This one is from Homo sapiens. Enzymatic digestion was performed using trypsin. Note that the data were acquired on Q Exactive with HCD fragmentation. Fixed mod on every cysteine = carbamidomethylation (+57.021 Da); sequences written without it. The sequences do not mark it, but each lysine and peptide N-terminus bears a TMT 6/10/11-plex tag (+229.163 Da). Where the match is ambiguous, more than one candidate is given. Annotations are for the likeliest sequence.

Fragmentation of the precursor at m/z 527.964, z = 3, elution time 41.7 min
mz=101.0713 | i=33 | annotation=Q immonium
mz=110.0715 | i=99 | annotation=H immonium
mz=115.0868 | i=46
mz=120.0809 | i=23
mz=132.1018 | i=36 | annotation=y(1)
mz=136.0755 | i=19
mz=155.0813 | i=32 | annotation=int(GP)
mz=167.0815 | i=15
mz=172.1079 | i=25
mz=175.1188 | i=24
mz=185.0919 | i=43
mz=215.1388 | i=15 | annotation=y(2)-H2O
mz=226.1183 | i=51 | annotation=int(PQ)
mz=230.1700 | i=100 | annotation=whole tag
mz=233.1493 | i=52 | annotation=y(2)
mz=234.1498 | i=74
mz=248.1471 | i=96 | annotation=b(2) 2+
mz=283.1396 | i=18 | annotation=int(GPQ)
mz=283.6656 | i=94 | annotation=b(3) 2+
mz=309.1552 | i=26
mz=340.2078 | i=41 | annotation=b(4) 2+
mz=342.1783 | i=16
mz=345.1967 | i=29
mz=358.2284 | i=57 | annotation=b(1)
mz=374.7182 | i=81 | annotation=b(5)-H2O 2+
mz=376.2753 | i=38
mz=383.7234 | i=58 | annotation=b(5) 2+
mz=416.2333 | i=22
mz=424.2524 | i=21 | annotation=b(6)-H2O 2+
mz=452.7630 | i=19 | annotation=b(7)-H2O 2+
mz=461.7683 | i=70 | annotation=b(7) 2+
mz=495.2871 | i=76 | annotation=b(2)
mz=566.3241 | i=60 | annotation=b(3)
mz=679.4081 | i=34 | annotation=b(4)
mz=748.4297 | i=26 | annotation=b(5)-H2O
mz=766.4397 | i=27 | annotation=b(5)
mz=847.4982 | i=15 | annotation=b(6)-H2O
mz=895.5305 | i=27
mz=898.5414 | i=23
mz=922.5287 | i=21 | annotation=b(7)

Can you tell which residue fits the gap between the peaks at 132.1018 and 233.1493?
The interval measures 101.0475 and matches threonine (T), residue mass 101.0477.

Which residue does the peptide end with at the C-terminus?
L/I, leucine or isoleucine.

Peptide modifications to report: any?
The answer is no.

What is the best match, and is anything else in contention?
QHALSVGPQTTTL
Estimated probability: 99%
Next best: none close

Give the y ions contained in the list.
y1 and y2.

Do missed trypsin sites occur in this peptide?
No missed cleavages.